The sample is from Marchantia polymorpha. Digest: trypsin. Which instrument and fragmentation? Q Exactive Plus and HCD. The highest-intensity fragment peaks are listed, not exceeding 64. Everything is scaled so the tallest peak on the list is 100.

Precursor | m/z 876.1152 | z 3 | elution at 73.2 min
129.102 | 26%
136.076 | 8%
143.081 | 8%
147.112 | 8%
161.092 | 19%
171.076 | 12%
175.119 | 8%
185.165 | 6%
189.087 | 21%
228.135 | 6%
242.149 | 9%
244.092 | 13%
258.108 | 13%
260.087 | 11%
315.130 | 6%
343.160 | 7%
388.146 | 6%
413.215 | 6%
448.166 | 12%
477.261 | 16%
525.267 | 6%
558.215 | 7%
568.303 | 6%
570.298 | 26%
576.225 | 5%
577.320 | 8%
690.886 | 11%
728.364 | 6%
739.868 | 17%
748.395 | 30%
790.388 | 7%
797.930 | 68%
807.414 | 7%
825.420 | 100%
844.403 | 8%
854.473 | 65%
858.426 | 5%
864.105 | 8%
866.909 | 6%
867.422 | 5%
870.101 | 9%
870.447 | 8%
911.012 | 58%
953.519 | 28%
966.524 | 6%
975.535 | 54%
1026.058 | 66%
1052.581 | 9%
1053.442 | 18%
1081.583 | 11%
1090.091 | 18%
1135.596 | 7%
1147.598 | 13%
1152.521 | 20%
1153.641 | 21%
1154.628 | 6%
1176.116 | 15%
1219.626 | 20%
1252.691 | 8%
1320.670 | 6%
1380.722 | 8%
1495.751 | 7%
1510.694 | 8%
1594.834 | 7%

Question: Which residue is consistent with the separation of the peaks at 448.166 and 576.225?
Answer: A difference of 128.059 is observed; it matches glutamine (Q), residue mass 128.059.

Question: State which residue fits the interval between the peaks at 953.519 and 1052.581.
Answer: For a gap of 99.062, the match is valine (V), with residue mass 99.068.

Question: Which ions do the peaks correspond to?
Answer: 161.092 -> a2 | 171.076 -> b2-H2O | 175.119 -> y1 | 189.087 -> b2 | 228.135 -> int QV | 244.092 -> int DQ | 258.108 -> b3-H2O | 260.087 -> int SGD | 315.130 -> b4-H2O | 343.160 -> int VDQ | 388.146 -> int SGDQ | 413.215 -> y8^2 | 448.166 -> b5 | 477.261 -> y9^2 | 558.215 -> b6-H2O | 570.298 -> y5 | 576.225 -> b6 | 577.320 -> y11^2 | 690.886 -> y13^2 | 728.364 -> y7 | 748.395 -> y14^2 | 797.930 -> y15^2 | 807.414 -> y8-H2O | 825.420 -> y8 | 854.473 -> y16^2 | 870.101 -> precursor-H2O^3 | 870.447 -> precursor-NH3^3 | 911.012 -> y17^2 | 953.519 -> y9 | 966.524 -> y18-H2O^2 | 975.535 -> y18^2 | 1026.058 -> y19^2 | 1052.581 -> y10 | 1081.583 -> y20-NH3^2 | 1090.091 -> y20^2 | 1147.598 -> y21^2 | 1153.641 -> y11 | 1176.116 -> y22^2 | 1219.626 -> y23^2 | 1252.691 -> y12 | 1594.834 -> y15

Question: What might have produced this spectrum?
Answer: TSSGDQTELIVDQVTVKPSAPPSNR
Reliability: 99%
Other possibilities: none

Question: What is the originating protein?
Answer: Uncharacterized protein (AXG93_4129s1180, A0A176VES5), residues 508 to 532.